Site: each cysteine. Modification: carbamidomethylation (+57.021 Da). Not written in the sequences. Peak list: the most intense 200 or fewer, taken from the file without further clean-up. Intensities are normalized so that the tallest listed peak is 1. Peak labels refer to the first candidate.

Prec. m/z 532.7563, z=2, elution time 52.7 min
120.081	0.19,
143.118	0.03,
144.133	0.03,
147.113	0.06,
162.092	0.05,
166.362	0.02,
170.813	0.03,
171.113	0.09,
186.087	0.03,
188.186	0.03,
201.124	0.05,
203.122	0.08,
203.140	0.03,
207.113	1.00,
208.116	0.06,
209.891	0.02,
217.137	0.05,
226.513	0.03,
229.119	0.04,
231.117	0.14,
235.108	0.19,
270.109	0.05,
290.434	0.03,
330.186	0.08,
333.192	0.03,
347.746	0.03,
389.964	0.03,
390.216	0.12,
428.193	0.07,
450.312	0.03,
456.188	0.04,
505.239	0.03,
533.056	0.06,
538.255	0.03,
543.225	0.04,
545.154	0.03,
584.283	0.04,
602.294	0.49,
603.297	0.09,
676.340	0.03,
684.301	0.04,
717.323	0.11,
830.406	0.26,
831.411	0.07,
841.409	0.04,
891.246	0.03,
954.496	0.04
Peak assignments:
| m/z | ion |
|---|---|
| 207.113 | a2 |
| 602.294 | y5 |
| 830.406 | y7 |
| 235.108 | b2 |
| 120.081 | imm(F) |
| 390.216 | y3 |
| 717.323 | y6 |
| 603.297 | y5 M+1 |
| 330.186 | b3-H2O |
| 831.411 | y7 M+1 |
| 208.116 | a2 M+1 |
| 147.113 | y1 |
| 270.109 | internal-PDG |
| 201.124 | internal-LD-CO |
| 229.119 | internal-LD |
| 456.188 | internal-PDGW |
| 584.283 | y5-H2O |
| 333.192 | y2 |
| 505.239 | y4 |
Interpretation: SFLDPDGWK, 99%
PTMs: none; Elemental formula: C50H69N11O15; Calculated monoisotopic mass: 1063.4975 Da; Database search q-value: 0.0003; Precursor neutral mass: 1063.498 Da; Specificity: one end was not made by the enzyme; Residues the ladder does not order: S1-F2

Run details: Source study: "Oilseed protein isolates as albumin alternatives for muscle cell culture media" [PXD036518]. Sample details: organism: Brassica napus; material: rapeseed protein isolate; extract: alkaline extraction, acid precipitation, soluble at pH 7.2, ultrafiltration 3 kDa. The protease here was trypsin. Tandem mass spectra were obtained on Orbitrap Exploris 480 by means of HCD fragmentation.